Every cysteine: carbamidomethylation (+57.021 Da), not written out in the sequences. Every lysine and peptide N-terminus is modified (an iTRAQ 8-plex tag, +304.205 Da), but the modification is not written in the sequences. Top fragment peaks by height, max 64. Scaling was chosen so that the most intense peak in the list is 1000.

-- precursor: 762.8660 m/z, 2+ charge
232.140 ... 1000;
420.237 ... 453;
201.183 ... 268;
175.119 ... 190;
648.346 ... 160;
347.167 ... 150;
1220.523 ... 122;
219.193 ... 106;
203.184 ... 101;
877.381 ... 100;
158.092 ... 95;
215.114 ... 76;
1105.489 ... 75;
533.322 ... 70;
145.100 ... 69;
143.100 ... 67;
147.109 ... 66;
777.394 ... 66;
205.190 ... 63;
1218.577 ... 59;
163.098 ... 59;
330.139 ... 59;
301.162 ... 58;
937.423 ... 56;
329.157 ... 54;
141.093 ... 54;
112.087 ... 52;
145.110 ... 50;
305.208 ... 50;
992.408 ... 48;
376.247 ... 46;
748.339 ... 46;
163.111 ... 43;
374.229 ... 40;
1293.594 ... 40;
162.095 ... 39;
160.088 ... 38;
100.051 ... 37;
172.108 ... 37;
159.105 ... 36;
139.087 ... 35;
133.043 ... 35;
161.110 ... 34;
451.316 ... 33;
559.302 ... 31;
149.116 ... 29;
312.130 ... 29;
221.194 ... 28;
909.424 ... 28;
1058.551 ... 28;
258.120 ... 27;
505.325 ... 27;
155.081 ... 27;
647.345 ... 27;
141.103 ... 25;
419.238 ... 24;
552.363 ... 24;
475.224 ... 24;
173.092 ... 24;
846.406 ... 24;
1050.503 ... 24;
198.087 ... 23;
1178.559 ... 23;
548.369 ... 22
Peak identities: y2 = 232.14, b1 = 420.24, y1 = 175.12, b3 = 648.35, y3 = 347.17, y7 = 877.38, y1-NH3 = 158.09, y2-NH3 = 215.11, y9 = 1105.49, b2 = 533.32, b4 = 777.39, y3-NH3 = 330.14, b5 = 937.42, y3-H2O = 329.16, immonium R-NH3 = 112.09, y8 = 992.41, y6 = 748.34, b8 = 1293.59, immonium C(cam) = 133.04, a5 = 909.42, a2 = 505.33, y4 = 475.22, b6 = 1050.50, b7 = 1178.56
Putative IDs:
1) DIDECLQN[Deamidated]GR [99%]
Modifications: deamidation on N8
Theoretical neutral mass: 1523.7193 Da
Precursor mass error: -1.2 ppm
Species: Homo sapiens
Precursor neutral mass: 1523.717 Da
Order not shown by the fragments: none

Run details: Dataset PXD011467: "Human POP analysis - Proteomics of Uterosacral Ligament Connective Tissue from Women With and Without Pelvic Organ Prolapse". The material is from Homo sapiens. Experimental condition: material: uterosacral ligament connective tissue. Digestion enzyme: trypsin. Analysis was carried out on Q Exactive.